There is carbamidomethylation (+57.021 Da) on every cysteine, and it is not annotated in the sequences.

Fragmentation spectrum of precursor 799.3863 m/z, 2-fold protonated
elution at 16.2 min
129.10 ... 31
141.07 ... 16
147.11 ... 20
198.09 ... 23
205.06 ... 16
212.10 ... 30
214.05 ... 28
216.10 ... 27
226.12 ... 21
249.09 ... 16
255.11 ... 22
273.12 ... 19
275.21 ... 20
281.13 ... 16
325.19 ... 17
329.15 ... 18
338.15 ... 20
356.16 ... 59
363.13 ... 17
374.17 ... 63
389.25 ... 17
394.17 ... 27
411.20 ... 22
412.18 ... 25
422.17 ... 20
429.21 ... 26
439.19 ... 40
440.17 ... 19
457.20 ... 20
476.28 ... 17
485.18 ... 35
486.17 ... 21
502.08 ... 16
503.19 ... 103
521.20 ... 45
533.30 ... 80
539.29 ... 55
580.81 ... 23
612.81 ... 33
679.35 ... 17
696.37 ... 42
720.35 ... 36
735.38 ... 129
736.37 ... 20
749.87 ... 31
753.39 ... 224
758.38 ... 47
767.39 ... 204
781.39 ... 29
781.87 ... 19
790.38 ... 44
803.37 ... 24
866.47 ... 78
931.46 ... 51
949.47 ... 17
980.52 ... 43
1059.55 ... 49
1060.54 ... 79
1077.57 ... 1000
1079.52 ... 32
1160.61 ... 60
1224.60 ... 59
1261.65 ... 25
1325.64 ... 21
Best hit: GTNTM[Oxidation]PNIGYGSNKK, very strong
Modified residues: oxidation on M5; Chemical formula: C66H108N20O24S; Calculated mass: 1596.7566 Da; Precursor mass error: +0.9 ppm; From protein: Ribosomal protein RPL32 (RPL32, A0A125YTP4); Position in protein: 50-64; Residues whose order the peaks leave open: G1-T2
Marked peaks: 129.10 [y1-H2O], 141.07 [b2-H2O], 147.11 [y1], 198.09 [TN-H2O internal], 212.10 [PN internal], 216.10 [TN internal], 249.09 [TM[Oxidation] internal], 255.11 [b3-H2O], 273.12 [b3], 275.21 [y2], 325.19 [PNI internal], 356.16 [b4-H2O], 363.13 [NTM[Oxidation] internal], 374.17 [b4], 389.25 [y3], 422.17 [YGSN internal], 457.20 [b5-CH4SO], 476.28 [y4], 503.19 [b5-H2O], 521.20 [b5], 533.30 [y5], 539.29 [y10++], 580.81 [y11-CH4SO++], 612.81 [y11++], 679.35 [y6-NH3], 696.37 [y6], 720.35 [y13++], 735.38 [y7-H2O], 736.37 [y7-NH3], 753.39 [y7], 767.39 [p-CH4SO++], 790.38 [p-H2O++], 866.47 [y8], 980.52 [y9], 1059.55 [y10-H2O], 1060.54 [y10-NH3], 1077.57 [y10], 1160.61 [y11-CH4SO], 1224.60 [y11], 1261.65 [y12-CH4SO], 1325.64 [y12]

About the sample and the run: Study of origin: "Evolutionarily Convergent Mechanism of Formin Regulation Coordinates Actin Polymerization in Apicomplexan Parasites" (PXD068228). This sample is of Toxoplasma gondii ME49 origin. Sample conditions: strain: ME49; extract: in-gel tryptic digest. The sample was digested using trypsin. These spectra were measured on Orbitrap Eclipse.